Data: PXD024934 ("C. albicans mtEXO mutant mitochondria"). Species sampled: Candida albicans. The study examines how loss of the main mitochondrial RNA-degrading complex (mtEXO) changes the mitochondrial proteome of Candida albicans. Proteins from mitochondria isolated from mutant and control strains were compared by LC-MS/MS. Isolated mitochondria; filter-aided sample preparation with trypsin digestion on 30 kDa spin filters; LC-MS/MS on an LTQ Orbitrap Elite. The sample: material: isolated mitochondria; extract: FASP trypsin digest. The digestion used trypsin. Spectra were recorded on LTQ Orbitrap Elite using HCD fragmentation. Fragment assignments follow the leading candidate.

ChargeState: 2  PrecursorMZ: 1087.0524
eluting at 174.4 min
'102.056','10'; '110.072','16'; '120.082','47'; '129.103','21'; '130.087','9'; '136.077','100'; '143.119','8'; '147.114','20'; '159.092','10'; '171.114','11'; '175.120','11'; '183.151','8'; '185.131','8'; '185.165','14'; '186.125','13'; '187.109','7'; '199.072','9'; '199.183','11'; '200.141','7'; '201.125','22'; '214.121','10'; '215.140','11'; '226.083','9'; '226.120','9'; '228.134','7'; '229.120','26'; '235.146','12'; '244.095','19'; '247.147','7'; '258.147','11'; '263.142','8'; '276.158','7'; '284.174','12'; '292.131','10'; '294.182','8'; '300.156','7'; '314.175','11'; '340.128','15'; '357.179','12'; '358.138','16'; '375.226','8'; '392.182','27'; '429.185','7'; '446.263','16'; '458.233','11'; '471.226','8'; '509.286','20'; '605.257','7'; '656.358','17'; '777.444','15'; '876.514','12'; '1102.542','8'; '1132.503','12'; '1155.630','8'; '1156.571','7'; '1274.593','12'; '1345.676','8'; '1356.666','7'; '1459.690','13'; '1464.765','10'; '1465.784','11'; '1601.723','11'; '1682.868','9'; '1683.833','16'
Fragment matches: 147.11 (y1+ +K) | 276.16 (y2+ +E) | 375.23 (y3+ +V) | 446.26 (y4+ +A) | 777.44 (y7+ +FAL) | 876.51 (y8+ +V) | 1464.77 (y13+) | 1682.87 (y15+ +SM) | 229.12 (b2+ +LD) | 392.18 (b3+ +Y) | 129.10 (y1-H2O+) | 130.09 (y1-NH3+) | 258.15 (y2-H2O+) | 201.13 (a2+) | 300.16 (internal AVE) | 357.18 (internal NEL) | 102.06 (Imm-E) | 120.08 (Imm-F) | 136.08 (Imm-Y)
Candidate peptides:
1. LDYVSMMTNELVFALAVEK	99%
Modified residues: none | Monoisotopic mass: 2172.0847 Da | Explained intensity: 45% | Species: Candida albicans | Precursor neutral mass: 2172.090 Da